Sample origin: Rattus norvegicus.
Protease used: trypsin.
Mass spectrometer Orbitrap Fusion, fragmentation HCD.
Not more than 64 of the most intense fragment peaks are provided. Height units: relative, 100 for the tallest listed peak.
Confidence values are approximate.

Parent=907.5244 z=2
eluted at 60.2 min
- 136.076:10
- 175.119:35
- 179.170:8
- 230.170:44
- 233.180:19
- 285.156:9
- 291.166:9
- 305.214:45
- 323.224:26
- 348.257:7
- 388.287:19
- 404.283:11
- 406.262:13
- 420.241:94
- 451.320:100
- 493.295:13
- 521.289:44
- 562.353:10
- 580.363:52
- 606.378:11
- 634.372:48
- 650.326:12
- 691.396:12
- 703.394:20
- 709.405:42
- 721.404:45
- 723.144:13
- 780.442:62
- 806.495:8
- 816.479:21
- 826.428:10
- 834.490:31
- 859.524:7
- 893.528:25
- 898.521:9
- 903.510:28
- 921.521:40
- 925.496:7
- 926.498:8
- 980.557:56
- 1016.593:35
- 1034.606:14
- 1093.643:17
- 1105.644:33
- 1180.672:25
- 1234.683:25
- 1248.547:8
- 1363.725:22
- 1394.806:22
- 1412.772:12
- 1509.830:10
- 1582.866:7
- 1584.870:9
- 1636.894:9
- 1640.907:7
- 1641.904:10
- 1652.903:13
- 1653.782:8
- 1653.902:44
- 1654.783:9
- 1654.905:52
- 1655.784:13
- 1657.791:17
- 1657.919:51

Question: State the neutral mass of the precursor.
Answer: By the relation M = (m/z − 1.00728) × 2, M is 1813.034 Da.

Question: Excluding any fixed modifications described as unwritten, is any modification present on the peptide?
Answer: Yes. To report: a TMTpro tag on the N-terminus and a TMTpro tag on K11.

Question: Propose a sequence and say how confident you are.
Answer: [TMTpro]-DTLSLSLAEEK[TMTpro] [confident]

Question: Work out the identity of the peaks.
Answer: 451.320 -> y1 +K[TMTpro], 580.363 -> y2 +E, 709.405 -> y3 +E, 780.442 -> y4 +A, 893.528 -> y5 +L, 980.557 -> y6 +S, 1093.643 -> y7 +L, 1180.672 -> y8 +S, 1394.806 -> y10 +TL, 420.241 -> b1 +[TMTpro]-D, 521.289 -> b2 +T, 634.372 -> b3 +L, 721.404 -> b4 +S, 834.490 -> b5 +L, 921.521 -> b6 +S, 1034.606 -> b7 +L, 1105.644 -> b8 +A, 1234.683 -> b9 +E, 1363.725 -> b10 +E, 562.353 -> y2-H2O, 691.396 -> y3-H2O, 703.394 -> b4-H2O, 816.479 -> b5-H2O, 903.510 -> b6-H2O, 1016.593 -> b7-H2O, 493.295 -> a2, 606.378 -> a3, 806.495 -> a5, 898.521 -> prec-H2O^2+, 305.214 -> intact tag

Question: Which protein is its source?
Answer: Ciliary rootlet coiled-coil, rootletin family member 2 (Crocc2, A0A8I6ABS7), residues 908 to 918 (not unique: other genes encoding it, 1).